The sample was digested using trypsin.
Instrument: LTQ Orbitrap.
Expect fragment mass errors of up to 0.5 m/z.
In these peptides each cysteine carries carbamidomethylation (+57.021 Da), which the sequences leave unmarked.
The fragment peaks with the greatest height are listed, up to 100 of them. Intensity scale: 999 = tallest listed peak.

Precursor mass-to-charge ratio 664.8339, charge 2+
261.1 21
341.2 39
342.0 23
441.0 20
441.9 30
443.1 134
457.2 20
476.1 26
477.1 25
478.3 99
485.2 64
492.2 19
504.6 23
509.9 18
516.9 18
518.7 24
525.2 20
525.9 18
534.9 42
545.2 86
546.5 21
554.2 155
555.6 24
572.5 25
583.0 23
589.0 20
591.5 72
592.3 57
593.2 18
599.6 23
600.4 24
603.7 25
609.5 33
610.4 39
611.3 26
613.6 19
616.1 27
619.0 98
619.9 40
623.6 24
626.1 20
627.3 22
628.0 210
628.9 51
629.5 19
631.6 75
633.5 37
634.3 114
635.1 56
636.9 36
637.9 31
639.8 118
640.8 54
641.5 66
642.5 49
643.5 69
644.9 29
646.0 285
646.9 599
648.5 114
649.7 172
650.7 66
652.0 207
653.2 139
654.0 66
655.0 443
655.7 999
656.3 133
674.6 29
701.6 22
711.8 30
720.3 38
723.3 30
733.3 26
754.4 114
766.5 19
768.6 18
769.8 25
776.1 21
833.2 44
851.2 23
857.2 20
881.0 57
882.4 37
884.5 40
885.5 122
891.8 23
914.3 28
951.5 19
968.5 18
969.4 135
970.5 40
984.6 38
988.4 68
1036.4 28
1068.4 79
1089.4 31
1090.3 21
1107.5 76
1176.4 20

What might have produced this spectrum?
EMVSQYLHTSK[+6.0201]
P(correct): 99%

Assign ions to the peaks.
341.2 [y3 +TSK[+6.0201]] | 478.3 [y4 +H] | 754.4 [y6 +YL] | 882.4 [y7 +Q] | 969.4 [y8 +S] | 261.1 [b2 +EM] | 851.2 [b7] | 988.4 [b8 +H] | 1089.4 [b9 +T] | 545.2 [b9++] | 720.3 [b6-H2O] | 655.7 [p-H2O++] | 1090.3 [b9 isotope]

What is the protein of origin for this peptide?
Protein diaphanous homolog 1 (Diaph1, O08808), residues 114 to 124.

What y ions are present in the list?
y3, y4, y6, y7 and y8.

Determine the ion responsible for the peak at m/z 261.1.
Ion b2 is the peak at m/z 261.1: the first 2 residues (EM), charge 1+.